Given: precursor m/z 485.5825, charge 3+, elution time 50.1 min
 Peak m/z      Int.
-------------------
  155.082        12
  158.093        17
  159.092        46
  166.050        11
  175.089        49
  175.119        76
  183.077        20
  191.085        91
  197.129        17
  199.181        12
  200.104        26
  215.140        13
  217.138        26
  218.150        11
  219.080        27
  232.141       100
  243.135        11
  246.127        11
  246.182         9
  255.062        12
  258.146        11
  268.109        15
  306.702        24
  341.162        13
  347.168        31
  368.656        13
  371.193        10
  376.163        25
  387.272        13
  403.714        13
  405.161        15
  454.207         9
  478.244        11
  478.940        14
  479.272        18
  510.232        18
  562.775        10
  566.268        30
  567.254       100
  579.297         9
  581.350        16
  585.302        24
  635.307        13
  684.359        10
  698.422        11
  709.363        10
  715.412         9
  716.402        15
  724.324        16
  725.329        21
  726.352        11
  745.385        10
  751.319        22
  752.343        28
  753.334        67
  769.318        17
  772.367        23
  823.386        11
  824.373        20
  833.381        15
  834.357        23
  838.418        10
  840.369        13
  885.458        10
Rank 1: AQIEQIHEEMVK
Probability: 90%
Mods: none
Monoisotopic mass: 1453.7235 Da
Precursor mass error: +1.5 ppm
Matched intensity: 8%
Backbone bonds with an ion: 5 of 11
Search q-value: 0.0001
Measured neutral mass: 1453.726 Da
Order taken from the database: A1-Q2, I3-Q5, E8-M10, V11-K12
Interpreted peaks:
246.182: y2
635.307: y5
772.367: y6
885.458: y7
200.104: b2
562.775: y9-H2O^2
183.077: b2-NH3

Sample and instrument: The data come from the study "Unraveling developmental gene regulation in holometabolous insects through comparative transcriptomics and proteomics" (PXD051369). Sample organism: Bombyx mori. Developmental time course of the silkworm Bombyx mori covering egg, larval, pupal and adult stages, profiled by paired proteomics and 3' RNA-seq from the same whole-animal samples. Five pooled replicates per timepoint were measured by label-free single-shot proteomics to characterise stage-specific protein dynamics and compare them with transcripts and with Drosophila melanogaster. Sample conditions: material: whole animal; time: pupa, day 3 post-pupation; stage: pupa. Protein digestion was performed with trypsin. Spectra were acquired by HCD fragmentation; the instrument was Orbitrap Exploris 480.